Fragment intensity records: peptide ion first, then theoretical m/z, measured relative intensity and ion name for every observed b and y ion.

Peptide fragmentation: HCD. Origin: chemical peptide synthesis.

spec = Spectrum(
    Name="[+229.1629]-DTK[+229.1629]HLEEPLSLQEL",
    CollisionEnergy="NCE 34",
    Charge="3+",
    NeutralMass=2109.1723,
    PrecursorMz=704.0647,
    mz_array=np.array([132.102, 261.145, 345.197, 389.203, 402.255, 470.784, 527.326, 591.848, 656.369, 704.895, 761.438, 803.503, 804.953, 861.496, 925.525, 940.562, 990.046, 1053.646, 1182.688, 1311.731]),
    intensity_array=np.array([11.0, 2.0, 6.0, 3.0, 2.0, 16.0, 18.0, 34.0, 100.0, 25.0, 31.0, 2.0, 26.0, 9.0, 6.0, 1.0, 1.0, 1.0, 1.0, 2.0]),
    assignment=["y_1", "y_2", "b_1", "y_3", "b_3(2+)", "b_4(2+)", "b_5(2+)", "b_6(2+)", "b_7(2+)", "b_8(2+)", "b_9(2+)", "b_3", "b_10(2+)", "b_11(2+)", "b_12(2+)", "b_4", "b_13(2+)", "b_5", "b_6", "b_7"]
)

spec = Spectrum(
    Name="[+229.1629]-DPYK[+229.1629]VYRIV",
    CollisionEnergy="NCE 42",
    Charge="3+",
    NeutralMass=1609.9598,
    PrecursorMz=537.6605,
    mz_array=np.array([118.086, 231.170, 345.197, 387.271, 442.250, 481.789, 503.834, 531.323, 550.335, 585.366, 605.313, 612.855, 633.892, 649.403, 1224.703]),
    intensity_array=np.array([3.0, 8.0, 100.0, 4.0, 10.0, 59.0, 4.0, 36.0, 7.0, 8.0, 6.0, 15.0, 95.0, 7.0, 2.0]),
    assignment=["y_1", "y_2", "b_1", "y_3", "b_2", "b_4(2+)", "y_6(2+)", "b_5(2+)", "y_4", "y_7(2+)", "b_3", "b_6(2+)", "y_8(2+)", "y_5", "b_6"]
)

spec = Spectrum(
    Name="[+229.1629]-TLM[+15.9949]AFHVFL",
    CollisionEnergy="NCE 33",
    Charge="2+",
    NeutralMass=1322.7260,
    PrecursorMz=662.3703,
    mz_array=np.array([279.170, 473.755, 515.298, 523.289, 591.337, 596.823, 662.366, 809.443, 946.502]),
    intensity_array=np.array([3.0, 100.0, 2.0, 33.0, 2.0, 9.0, 29.0, 20.0, 3.0]),
    assignment=["y_2", "b_6(2+)", "y_4", "b_7(2+)", "b_3", "b_8(2+)", "y_5", "b_5", "b_6"]
)

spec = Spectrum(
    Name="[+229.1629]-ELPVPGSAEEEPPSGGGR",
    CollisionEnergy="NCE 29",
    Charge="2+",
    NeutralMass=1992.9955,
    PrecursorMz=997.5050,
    mz_array=np.array([175.119, 289.162, 346.183, 359.213, 433.215, 472.297, 530.268, 569.350, 627.321, 663.800, 668.418, 756.363, 761.860, 818.402, 822.492, 885.406, 909.524, 980.561, 1014.449, 1085.486, 1109.604, 1172.518, 1229.539, 1238.647, 1326.592, 1367.689, 1425.661, 1464.742, 1522.713, 1635.797]),
    intensity_array=np.array([3.0, 1.0, 3.0, 63.0, 1.0, 85.0, 4.0, 20.0, 88.0, 15.0, 70.0, 11.0, 2.0, 4.0, 3.0, 10.0, 3.0, 3.0, 4.0, 5.0, 6.0, 4.0, 7.0, 8.0, 100.0, 35.0, 6.0, 1.0, 88.0, 16.0]),
    assignment=["y_1", "y_3", "y_4", "b_1", "y_5", "b_2", "y_6", "b_3", "y_7", "y_14(2+)", "b_4", "y_8", "y_16(2+)", "y_17(2+)", "b_6", "y_9", "b_7", "b_8", "y_10", "y_11", "b_9", "y_12", "y_13", "b_10", "y_14", "b_11", "y_15", "b_12", "y_16", "y_17"]
)

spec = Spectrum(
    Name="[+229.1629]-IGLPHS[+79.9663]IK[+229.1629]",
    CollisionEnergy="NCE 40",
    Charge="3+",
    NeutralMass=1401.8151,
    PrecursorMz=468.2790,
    mz_array=np.array([343.254, 374.239, 376.276, 397.212, 400.276, 445.739, 457.739, 489.360, 513.360, 610.413, 656.358]),
    intensity_array=np.array([5.0, 6.0, 38.0, 3.0, 41.0, 2.0, 1.0, 20.0, 100.0, 5.0, 3.0]),
    assignment=["b_1", "b_5(2+)", "y_1", "y_4(2+)", "b_2", "y_5(2+)", "b_6(2+)", "y_2", "b_3", "b_4", "y_3"]
)

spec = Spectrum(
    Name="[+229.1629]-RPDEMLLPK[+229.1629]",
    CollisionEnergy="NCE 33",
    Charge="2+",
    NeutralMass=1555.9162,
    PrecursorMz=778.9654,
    mz_array=np.array([376.276, 386.271, 429.721, 473.328, 483.324, 486.263, 542.805, 586.413, 591.331, 598.351, 699.497, 727.394, 830.537, 858.434, 959.580, 971.518, 1084.602, 1171.659]),
    intensity_array=np.array([9.0, 43.0, 1.0, 100.0, 1.0, 3.0, 4.0, 11.0, 1.0, 45.0, 4.0, 8.0, 5.0, 3.0, 15.0, 8.0, 18.0, 13.0]),
    assignment=["y_1", "b_1", "b_5(2+)", "y_2", "b_2", "b_6(2+)", "b_7(2+)", "y_3", "b_8(2+)", "b_3", "y_4", "b_4", "y_5", "b_5", "y_6", "b_6", "b_7", "y_8"]
)

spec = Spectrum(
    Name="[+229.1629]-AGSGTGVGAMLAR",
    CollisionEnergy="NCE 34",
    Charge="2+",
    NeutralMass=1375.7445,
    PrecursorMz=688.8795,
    mz_array=np.array([175.119, 246.156, 301.207, 358.229, 359.240, 445.261, 490.281, 502.282, 510.269, 561.318, 603.330, 618.339, 660.351, 717.408, 759.420, 774.429, 816.441, 875.477, 887.478, 932.498, 1018.519, 1019.530, 1076.552, 1131.603, 1202.640]),
    intensity_array=np.array([100.0, 12.0, 57.0, 21.0, 9.0, 18.0, 6.0, 11.0, 4.0, 4.0, 22.0, 17.0, 32.0, 6.0, 25.0, 15.0, 24.0, 7.0, 63.0, 19.0, 48.0, 31.0, 45.0, 23.0, 28.0]),
    assignment=["y_1", "y_2", "b_1", "b_2", "y_3", "b_3", "y_4", "b_4", "y_11(2+)", "y_5", "b_5", "y_6", "b_6", "y_7", "b_7", "y_8", "b_8", "y_9", "b_9", "y_10", "b_10", "y_11", "y_12", "b_11", "b_12"]
)

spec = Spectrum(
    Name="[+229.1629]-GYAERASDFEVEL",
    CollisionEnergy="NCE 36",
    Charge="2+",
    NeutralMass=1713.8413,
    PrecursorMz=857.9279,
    mz_array=np.array([132.102, 261.145, 287.192, 450.255, 482.756, 521.292, 540.270, 613.804, 650.335, 678.325, 727.859, 792.381, 806.436, 1065.521, 1079.532, 1226.600, 1265.601, 1355.643, 1428.664, 1454.711]),
    intensity_array=np.array([5.0, 3.0, 9.0, 6.0, 3.0, 8.0, 100.0, 9.0, 13.0, 76.0, 21.0, 25.0, 2.0, 4.0, 9.0, 2.0, 2.0, 9.0, 2.0, 2.0]),
    assignment=["y_1", "y_2", "b_1", "b_2", "b_7(2+)", "b_3", "b_8(2+)", "b_9(2+)", "b_4", "b_10(2+)", "b_11(2+)", "b_12(2+)", "b_5", "y_9", "b_8", "b_9", "y_11", "b_10", "y_12", "b_11"]
)

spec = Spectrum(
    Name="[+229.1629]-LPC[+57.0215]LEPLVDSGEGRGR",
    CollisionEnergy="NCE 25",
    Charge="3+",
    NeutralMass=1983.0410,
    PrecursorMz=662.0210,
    mz_array=np.array([343.254, 359.683, 571.799, 821.404, 842.464]),
    intensity_array=np.array([25.0, 100.0, 50.0, 75.0, 25.0]),
    assignment=["b_1", "y_7(2+)", "y_11(2+)", "y_15(2+)", "b_5"]
)

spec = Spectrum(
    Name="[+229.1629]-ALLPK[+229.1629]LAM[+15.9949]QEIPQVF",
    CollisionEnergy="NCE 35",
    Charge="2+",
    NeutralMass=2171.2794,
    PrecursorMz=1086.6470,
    mz_array=np.array([166.086, 265.155, 301.207, 393.213, 414.291, 490.266, 527.375, 583.407, 603.350, 656.925, 720.954, 785.476, 842.018, 954.573, 981.686, 1094.770, 1165.807, 1569.944, 1683.028]),
    intensity_array=np.array([6.8, 4.1, 23.3, 4.1, 50.7, 37.0, 52.1, 19.2, 2.7, 6.8, 16.4, 100.0, 37.0, 5.5, 15.1, 11.0, 12.3, 9.6, 5.5]),
    assignment=["y_1", "y_2", "b_1", "y_3", "b_2", "y_4", "b_3", "b_7(2+)", "y_5", "b_8(2+)", "b_9(2+)", "b_10(2+)", "b_11(2+)", "b_13(2+)", "b_5", "b_6", "b_7", "b_10", "b_11"]
)

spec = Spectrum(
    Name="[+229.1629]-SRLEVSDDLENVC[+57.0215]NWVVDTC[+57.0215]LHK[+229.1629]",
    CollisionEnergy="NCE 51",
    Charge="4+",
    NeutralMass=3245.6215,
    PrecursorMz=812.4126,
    mz_array=np.array([237.155, 257.171, 317.202, 358.219, 376.276, 407.753, 451.269, 473.303, 508.782, 513.335, 566.296, 622.838, 626.419, 687.359, 715.430, 744.381, 786.449, 793.915, 814.498, 887.497, 901.530, 977.483, 1002.524, 1016.557, 1101.592, 1131.584, 1244.668, 1373.711, 1487.754]),
    intensity_array=np.array([3.0, 6.0, 2.0, 10.0, 34.0, 2.0, 3.0, 5.0, 24.0, 24.0, 100.0, 15.0, 5.0, 23.0, 6.0, 17.0, 2.0, 1.0, 1.0, 2.0, 1.0, 2.0, 2.0, 8.0, 1.0, 16.0, 2.0, 2.0, 2.0]),
    assignment=["b_2(2+)", "y_2(2+)", "b_1", "b_4(2+)", "y_1", "b_5(2+)", "b_6(2+)", "b_2", "b_7(2+)", "y_2", "b_8(2+)", "b_9(2+)", "y_3", "b_10(2+)", "b_4", "b_11(2+)", "y_4", "b_12(2+)", "b_5", "y_5", "b_6", "y_22(3+)", "y_6", "b_7", "y_7", "b_8", "b_9", "b_10", "b_11"]
)

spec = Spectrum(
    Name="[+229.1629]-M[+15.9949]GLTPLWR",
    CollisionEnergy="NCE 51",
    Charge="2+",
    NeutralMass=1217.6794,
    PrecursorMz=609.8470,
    mz_array=np.array([175.119, 361.198, 434.227, 547.311, 571.335, 648.359, 672.383, 842.488]),
    intensity_array=np.array([100.0, 11.0, 7.0, 5.0, 47.0, 4.0, 4.0, 15.0]),
    assignment=["y_1", "y_2", "b_2", "b_3", "y_4", "b_4", "y_5", "y_7"]
)

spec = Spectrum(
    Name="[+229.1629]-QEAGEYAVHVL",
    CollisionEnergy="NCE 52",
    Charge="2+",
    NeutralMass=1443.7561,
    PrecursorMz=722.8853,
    mz_array=np.array([132.102, 231.170, 358.229, 368.229, 487.271, 558.308, 615.330, 744.373, 907.436, 978.473]),
    intensity_array=np.array([2.0, 7.0, 42.0, 1.0, 50.0, 27.0, 40.0, 100.0, 24.0, 5.0]),
    assignment=["y_1", "y_2", "b_1", "y_3", "b_2", "b_3", "b_4", "b_5", "b_6", "b_7"]
)

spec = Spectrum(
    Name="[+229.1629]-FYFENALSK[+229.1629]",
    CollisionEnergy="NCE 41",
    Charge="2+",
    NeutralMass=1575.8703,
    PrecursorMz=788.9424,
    mz_array=np.array([376.276, 377.239, 463.308, 540.302, 576.392, 647.429, 687.370, 761.472, 816.413, 890.514, 930.456, 1001.493, 1037.583, 1114.577, 1200.646, 1201.609]),
    intensity_array=np.array([34.0, 100.0, 55.0, 62.0, 26.0, 17.0, 27.0, 17.0, 32.0, 9.0, 37.0, 22.0, 8.0, 7.0, 5.0, 4.0]),
    assignment=["y_1", "b_1", "y_2", "b_2", "y_3", "y_4", "b_3", "y_5", "b_4", "y_6", "b_5", "b_6", "y_7", "b_7", "y_8", "b_8"]
)